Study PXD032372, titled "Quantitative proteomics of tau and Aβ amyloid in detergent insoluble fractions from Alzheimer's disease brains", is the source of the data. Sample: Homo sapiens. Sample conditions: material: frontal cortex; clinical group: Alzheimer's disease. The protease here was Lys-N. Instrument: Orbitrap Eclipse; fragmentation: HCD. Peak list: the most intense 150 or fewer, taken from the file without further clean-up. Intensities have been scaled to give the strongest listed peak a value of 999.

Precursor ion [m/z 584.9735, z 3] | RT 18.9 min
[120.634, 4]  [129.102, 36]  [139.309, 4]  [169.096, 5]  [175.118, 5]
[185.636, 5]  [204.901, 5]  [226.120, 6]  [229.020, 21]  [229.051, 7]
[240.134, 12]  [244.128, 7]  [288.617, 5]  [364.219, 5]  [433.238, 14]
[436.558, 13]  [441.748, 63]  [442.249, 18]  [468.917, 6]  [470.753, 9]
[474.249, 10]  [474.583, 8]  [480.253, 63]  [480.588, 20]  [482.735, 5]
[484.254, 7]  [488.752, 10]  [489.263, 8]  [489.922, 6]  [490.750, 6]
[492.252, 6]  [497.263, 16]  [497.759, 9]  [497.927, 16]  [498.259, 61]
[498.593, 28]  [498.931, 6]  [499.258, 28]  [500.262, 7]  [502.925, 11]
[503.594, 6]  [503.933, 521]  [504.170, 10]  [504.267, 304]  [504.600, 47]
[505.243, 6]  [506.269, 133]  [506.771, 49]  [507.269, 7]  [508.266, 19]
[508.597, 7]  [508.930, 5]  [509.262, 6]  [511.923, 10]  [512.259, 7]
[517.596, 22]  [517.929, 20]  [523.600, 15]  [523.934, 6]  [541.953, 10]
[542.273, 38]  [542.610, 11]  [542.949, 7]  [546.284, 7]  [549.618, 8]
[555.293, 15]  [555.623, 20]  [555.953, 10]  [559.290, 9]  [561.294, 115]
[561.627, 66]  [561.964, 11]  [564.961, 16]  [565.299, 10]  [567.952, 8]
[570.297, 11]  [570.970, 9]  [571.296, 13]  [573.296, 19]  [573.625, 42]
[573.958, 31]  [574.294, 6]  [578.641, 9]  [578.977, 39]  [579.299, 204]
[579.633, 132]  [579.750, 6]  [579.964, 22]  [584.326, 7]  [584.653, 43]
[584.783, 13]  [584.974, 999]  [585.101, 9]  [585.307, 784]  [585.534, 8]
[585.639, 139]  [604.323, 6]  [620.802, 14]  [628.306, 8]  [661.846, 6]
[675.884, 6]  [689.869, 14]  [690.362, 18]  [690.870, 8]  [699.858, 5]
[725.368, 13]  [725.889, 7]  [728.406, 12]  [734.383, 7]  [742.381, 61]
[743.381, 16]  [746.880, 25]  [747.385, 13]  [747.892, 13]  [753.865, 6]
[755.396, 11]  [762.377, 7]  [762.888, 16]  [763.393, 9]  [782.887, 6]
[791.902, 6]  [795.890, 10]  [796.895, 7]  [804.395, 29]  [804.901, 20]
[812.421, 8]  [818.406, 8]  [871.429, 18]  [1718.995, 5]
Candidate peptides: {"KDLRNDEHTRRELA": 0.90}
Modifications: none | Elemental formula: C71H121N27O25 | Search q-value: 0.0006 | Protein match: Transforming protein RhoA (RHOA, P61586) | Location: 119-132 | Organism: Homo sapiens
Identified fragments: 226.120 [b2-H2O] | 244.128 [b2] | 433.238 [y7-NH3++] | 441.748 [y7++] | 442.249 [internal RRE] | 497.263 [y8-H2O++] | 499.258 [internal DLRN] | 500.262 [internal DLRN iso1] | 503.933 [y12+++] | 504.267 [y12+++ iso1] | 504.600 [y12+++ iso2] | 506.269 [y8++] | 506.771 [y8++ iso1] | 507.269 [y8++ iso2] | 542.273 [y13+++] | 542.610 [y13+++ iso1] | 542.949 [y13+++ iso2] | 579.299 [precursor-NH3+++] | 579.633 [precursor-NH3+++ iso1] | 579.964 [precursor-NH3+++ iso2] | 584.974 [precursor+++] | 585.307 [precursor+++ iso1] | 585.639 [precursor+++ iso2] | 620.802 [y10++] | 728.406 [y6-NH3] | 742.381 [b6] | 743.381 [b6 iso1] | 746.880 [y12-NH3++] | 747.385 [y12-NH3++ iso1] | 747.892 [y12-NH3++ iso2] | 755.396 [y12++] | 804.395 [y13-NH3++] | 804.901 [y13-NH3++ iso1] | 871.429 [b7]